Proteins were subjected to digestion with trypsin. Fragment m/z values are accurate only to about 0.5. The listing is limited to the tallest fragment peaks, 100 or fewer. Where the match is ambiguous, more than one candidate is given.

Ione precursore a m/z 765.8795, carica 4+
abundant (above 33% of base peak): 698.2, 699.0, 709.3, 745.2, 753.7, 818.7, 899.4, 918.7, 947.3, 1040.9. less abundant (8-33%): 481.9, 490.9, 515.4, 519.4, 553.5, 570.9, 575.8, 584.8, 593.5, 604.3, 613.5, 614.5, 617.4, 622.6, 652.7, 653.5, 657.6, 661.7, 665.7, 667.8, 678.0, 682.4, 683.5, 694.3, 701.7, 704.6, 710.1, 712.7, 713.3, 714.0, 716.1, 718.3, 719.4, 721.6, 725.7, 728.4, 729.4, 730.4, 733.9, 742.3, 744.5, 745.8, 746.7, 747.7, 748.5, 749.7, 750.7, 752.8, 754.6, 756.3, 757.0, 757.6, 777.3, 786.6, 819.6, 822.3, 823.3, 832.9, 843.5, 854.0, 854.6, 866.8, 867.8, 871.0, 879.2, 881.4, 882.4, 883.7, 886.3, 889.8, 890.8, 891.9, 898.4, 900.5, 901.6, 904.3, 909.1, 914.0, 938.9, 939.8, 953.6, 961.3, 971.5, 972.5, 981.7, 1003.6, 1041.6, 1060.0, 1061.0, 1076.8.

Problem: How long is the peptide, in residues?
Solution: Peptide length = 29 residues.

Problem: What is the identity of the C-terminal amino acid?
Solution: Arginine [R].

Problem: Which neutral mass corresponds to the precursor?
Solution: The m/z less the proton mass (1.00728), all multiplied by 4, is 3059.489 Da.

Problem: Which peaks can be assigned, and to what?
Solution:
  709.3 y12^2
  745.2 y13^2
  818.7 y14^2
  854.0 y15^2
  918.7 y16^2
  947.3 y17^2
  1040.9 y19^2
  1076.8 y20^2
  678.0 b14^2
  713.3 b15^2

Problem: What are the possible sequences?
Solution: SGTLATHQIAGMGEAFAIAQVEMAEENKR
Confidence: very high
Close rivals: none in contention

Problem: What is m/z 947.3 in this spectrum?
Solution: The peak at m/z 947.3 is the ion y17^2, which here means the last 17 residues (GEAFAIAQVEMAEENKR), charge 2+.

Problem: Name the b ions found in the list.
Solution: b14 and b15.